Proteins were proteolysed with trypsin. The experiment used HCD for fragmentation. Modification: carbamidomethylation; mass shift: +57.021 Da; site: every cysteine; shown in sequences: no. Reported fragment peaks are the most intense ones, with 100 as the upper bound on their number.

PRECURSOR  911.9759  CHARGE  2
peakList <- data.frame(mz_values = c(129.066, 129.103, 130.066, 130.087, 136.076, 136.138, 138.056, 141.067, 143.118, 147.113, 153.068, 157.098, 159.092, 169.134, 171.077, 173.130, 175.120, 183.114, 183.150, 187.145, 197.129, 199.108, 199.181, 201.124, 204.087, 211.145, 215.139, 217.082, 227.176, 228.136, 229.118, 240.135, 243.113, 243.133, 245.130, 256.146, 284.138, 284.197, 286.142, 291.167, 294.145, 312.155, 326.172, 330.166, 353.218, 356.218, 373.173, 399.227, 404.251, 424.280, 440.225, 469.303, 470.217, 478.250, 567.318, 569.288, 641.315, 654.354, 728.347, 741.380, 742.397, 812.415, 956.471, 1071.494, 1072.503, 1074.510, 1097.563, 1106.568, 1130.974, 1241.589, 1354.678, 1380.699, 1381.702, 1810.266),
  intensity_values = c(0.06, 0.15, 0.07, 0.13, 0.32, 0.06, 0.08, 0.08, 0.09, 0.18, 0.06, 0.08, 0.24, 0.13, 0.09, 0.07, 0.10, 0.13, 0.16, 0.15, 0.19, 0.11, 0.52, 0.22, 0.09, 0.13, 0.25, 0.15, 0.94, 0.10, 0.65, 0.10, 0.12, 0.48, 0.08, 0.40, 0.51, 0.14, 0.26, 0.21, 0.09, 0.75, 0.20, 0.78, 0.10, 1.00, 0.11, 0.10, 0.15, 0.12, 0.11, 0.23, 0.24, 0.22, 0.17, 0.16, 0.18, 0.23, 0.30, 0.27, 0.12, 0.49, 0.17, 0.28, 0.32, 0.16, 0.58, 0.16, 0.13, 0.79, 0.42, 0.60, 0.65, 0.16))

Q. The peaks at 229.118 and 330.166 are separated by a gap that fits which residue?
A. A residue mass of 101.048, that of threonine (T), matches the observed gap of 101.048.

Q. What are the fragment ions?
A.
- 129.103: y1-H2O
- 130.087: y1-NH3
- 136.076: Y immonium
- 147.113: y1
- 159.092: W immonium
- 201.124: a2
- 229.118: b2
- 291.167: y3
- 312.155: b3-H2O
- 330.166: b3
- 404.251: y4
- 470.217: PWW internal
- 567.318: y5
- 569.288: PWWV internal
- 741.380: y7
- 812.415: y8
- 1097.563: y10
- 1380.699: y12
- 1381.702: y12 isotope

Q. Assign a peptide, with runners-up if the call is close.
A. LDTLPWWVASSYLSGK
Certainty: very high
Other candidates: -